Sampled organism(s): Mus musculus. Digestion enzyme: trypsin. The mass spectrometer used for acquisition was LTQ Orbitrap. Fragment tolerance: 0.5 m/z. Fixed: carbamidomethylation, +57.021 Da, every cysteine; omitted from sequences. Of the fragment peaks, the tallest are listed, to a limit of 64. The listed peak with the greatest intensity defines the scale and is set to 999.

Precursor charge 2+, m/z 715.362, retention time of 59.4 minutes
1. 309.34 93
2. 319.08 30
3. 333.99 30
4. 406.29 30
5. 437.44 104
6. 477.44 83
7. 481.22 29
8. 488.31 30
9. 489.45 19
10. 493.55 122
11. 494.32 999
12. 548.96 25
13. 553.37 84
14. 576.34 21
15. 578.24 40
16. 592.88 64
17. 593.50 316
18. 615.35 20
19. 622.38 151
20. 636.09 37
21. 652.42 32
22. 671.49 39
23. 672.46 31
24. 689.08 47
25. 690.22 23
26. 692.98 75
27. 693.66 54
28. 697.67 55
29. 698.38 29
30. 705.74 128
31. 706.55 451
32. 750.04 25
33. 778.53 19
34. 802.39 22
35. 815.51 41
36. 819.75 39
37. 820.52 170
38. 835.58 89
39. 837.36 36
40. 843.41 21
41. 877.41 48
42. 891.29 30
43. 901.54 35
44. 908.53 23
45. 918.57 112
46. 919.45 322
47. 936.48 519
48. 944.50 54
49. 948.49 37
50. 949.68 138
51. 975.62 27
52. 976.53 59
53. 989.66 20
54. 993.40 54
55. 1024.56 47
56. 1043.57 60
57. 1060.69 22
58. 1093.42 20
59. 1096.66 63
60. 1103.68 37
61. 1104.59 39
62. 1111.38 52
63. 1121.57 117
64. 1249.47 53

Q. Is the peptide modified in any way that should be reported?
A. Yes, record a heavy SILAC label on R12.

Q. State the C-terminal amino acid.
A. Arginine (R)

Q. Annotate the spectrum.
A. 309.34 = y2; 437.44 = y3; 477.44 = y4-NH3; 481.22 = b4; 494.32 = y4; 548.96 = y9++; 576.34 = y5-NH3; 578.24 = b5-NH3; 593.50 = y5; 622.38 = y10++; 820.52 = b7-NH3; 835.58 = y7; 837.36 = b7; 908.53 = a8; 918.57 = b8-H2O; 919.45 = b8-NH3; 936.48 = b8; 949.68 = y8; 975.62 = b9-H2O; 976.53 = b9-NH3; 993.40 = b9; 1096.66 = y9; 1103.68 = b10-H2O; 1104.59 = b10-NH3; 1121.57 = b10

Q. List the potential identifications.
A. GEFFNELVGQQR[Label:13C(6)] (confident)

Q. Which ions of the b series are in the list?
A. b4, b7, b8, b9 and b10.

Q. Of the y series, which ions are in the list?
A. y2, y3, y4, y5, y7, y8, y9 and y10.

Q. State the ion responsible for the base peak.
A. m/z 494.32 is labelled y4, which refers to the last 4 residues (GQQR), charge 1+.

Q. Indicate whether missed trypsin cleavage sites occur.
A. No missed cleavages.